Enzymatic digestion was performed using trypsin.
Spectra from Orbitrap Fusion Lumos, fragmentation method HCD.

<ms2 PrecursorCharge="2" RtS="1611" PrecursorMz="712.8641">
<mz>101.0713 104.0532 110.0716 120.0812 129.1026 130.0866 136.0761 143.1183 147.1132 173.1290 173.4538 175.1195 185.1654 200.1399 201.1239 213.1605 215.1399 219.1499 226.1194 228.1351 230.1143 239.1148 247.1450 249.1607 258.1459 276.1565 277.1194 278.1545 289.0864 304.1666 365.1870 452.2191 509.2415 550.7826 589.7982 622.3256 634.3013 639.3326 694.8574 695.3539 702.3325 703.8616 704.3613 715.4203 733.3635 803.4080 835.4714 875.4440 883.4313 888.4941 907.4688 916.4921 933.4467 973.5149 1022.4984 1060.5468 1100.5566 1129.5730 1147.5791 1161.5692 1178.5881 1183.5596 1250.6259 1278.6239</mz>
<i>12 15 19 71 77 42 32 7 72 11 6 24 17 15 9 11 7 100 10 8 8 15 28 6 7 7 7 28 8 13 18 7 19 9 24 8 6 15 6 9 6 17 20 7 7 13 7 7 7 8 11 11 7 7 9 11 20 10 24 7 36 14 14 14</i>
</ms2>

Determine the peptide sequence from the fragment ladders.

The neutral mass of the precursor (m/z 712.8641, 2+) is 1423.714 Da.

The y-ion series, read from the C-terminus, with a start of 19.018 (water plus a proton):
y1 147.1132: +128.0954 = K
y2 278.1545: +131.0413 = M
y3 365.1870: +87.0325 = S
y4 452.2191: +87.0321 = S
y5 509.2415: +57.0224 = G
y6 622.3256: +113.0841 = L/I
y8 907.4688: +285.1432 = a gap that may be E + R, or V + W (this step gives no order)
y9 1022.4984: +115.0296 = D
y? 1178.5881: +156.0897 = a gap that may be R, or G + V (this step gives no order)
From the last y ion to the intact peptide (MH+): 246.13 = a gap that may be F + V (this step gives no order)

Starting from a proton (1.007), the b series reads from the N-terminus:
b2 247.1450: +246.1377 = a gap that may be F + V (this step gives no order)
b3 304.1666: +57.0216 = G
b? 803.4080: +499.2414 = an unread stretch
b? 916.4921: +113.0841 = L/I
b? 973.5149: +57.0228 = G
b? 1060.5468: +87.0319 = S
b? 1147.5791: +87.0323 = S
b? 1278.6239: +131.0448 = M
Gap between the last b ion and the whole peptide (MH+, less water): 128.09 = K

Between the cleavages of b 304.1666 and y 1022.4984, by the precursor mass: 99.06 = V

The steps fix [246.1377]GVD[285.1432]LGSSMK, where a mass stands for residues that they leave open. L = Leu or Ile.

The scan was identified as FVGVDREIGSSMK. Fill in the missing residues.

246.1377: FV, 246.137 by calculation
285.1432: RE, 285.144 by calculation
The whole peptide comes to 1423.713 Da, against 1423.714 measured.

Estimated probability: 99%
Ion assignments: 104.0532: imm(M) | 120.0812: imm(F) | 129.1026: y1-18 | 130.0866: y1-17 | 147.1132: y1 | 219.1499: a2 | 247.1450: b2 | 258.1459: IGS internal | 278.1545: y2 | 304.1666: b3 | 365.1870: y3 | 452.2191: y4 | 509.2415: y5 | 589.7982: y11^2 | 622.3256: y6 | 639.3326: y12^2 | 703.8616: precursor-18^2 | 704.3613: precursor-18^2 isotope | 733.3635: y7-18 | 803.4080: b7 | 888.4941: a8 | 907.4688: y8 | 916.4921: b8 | 973.5149: b9 | 1022.4984: y9 | 1060.5468: b10 | 1129.5730: b11-18 | 1147.5791: b11 | 1161.5692: y11-17 | 1178.5881: y11 | 1250.6259: a12 | 1278.6239: b12